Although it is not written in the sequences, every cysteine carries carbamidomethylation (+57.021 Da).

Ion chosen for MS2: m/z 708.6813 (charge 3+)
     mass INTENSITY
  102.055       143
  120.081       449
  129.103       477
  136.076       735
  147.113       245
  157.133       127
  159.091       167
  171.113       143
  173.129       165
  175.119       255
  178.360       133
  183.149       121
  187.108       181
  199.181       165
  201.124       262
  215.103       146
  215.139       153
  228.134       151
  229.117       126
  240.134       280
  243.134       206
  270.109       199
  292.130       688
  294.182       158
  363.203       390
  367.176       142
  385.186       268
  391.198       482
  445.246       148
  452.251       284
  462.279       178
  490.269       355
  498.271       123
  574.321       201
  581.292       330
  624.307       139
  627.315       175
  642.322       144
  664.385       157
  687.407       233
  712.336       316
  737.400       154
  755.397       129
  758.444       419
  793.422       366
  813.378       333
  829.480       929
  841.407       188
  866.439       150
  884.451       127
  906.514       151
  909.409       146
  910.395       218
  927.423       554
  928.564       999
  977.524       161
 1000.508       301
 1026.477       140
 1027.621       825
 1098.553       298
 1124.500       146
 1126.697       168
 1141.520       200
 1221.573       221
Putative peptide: EKPTWIEVDVNTMEGTFK
Confidence in the match: very high
Alternatives: none found
Modified residues: none
Formula: C95H146N22O31S
Precursor error: -1.1 ppm
Explained intensity: 37%
Species: Vibrio cholerae
Precursor neutral mass: 2123.022 Da
Residues the ladder does not order: E1-W5, G15-T16
Peak assignments:
- 147.113: y1
- 294.182: y2
- 452.251: y4
- 581.292: y5
- 712.336: y6
- 813.378: y7
- 927.423: y8
- 1026.477: y9
- 1141.520: y10
- 642.322: b5
- 755.397: b6
- 884.451: b7
- 1098.553: b9
- 129.103: y1-H2O
- 909.409: y8-H2O
- 910.395: y8-NH3
- 1124.500: y10-NH3
- 240.134: b2-H2O
- 624.307: b5-H2O
- 737.400: b6-H2O
- 866.439: b7-H2O
- 102.055: a1
- 367.176: int. PTW-H2O
- 385.186: int. PTW
- 498.271: int. PTWI
- 627.315: int. PTWIE
- 120.081: immonium F
- 159.091: immonium W

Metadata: The sample was taken from Vibrio cholerae O1 biovar El Tor str. N16961. Conditions of this sample: strain: N16961; material: membrane fraction; fraction: gel band 10. The sample was digested using trypsin. Instrument of acquisition: Orbitrap Fusion Lumos.